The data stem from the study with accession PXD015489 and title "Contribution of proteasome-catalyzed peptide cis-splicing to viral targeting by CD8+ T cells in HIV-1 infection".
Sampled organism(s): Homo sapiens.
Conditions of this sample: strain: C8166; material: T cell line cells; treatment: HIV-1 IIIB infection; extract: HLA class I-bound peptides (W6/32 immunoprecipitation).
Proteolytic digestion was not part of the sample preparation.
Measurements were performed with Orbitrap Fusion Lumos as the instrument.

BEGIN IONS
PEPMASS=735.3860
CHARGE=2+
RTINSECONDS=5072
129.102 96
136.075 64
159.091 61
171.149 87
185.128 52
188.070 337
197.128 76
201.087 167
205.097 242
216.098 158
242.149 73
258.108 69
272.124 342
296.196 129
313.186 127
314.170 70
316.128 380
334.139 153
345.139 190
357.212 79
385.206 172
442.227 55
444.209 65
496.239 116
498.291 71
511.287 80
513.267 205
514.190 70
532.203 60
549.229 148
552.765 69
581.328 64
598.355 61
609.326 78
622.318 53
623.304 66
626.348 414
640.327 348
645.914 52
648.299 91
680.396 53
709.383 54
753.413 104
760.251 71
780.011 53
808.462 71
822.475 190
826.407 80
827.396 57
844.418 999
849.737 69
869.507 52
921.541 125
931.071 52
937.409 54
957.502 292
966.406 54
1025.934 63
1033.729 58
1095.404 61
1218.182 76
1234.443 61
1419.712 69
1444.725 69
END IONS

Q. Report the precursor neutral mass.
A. 1468.757 Da, where the mass equals 2 times (m/z − 1.00728).

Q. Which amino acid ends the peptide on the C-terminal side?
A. W = tryptophan.

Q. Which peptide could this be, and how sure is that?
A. AEALQLPVVSQEW
Confidence: 99%
Not ruled out: none

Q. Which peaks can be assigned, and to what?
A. 205.097 y1+; 334.139 y2+; 549.229 y4+; 648.299 y5+; 844.418 y7+; 957.502 y8+; 201.087 b2+; 272.124 b3+; 385.206 b4+; 513.267 b5+; 626.348 b6+; 822.475 b8+; 921.541 b9+; 316.128 y2-H2O+; 532.203 y4-NH3+; 826.407 y7-H2O+; 827.396 y7-NH3+; 496.239 b5-NH3+; 609.326 b6-NH3+; 357.212 a4+; 598.355 a6+; 185.128 internal-AL; 197.128 internal-PV; 216.098 internal-SQ; 242.149 internal-LQ; 258.108 internal-QE; 296.196 internal-PVV; 313.186 internal-ALQ; 314.170 internal-EAL; 345.139 internal-SQE; 442.227 internal-EALQ; 444.209 internal-VSQE; 511.287 internal-PVVSQ; 640.327 internal-PVVSQE; 159.091 immonium W

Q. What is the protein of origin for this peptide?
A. TP53-binding protein 1 (TP53BP1, Q12888), residues 1934 to 1946.

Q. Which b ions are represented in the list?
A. b2, b3, b4, b5, b6, b8 and b9.

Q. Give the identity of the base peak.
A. m/z 844.418 represents y7+, namely the last 7 residues (PVVSQEW), charge 1+.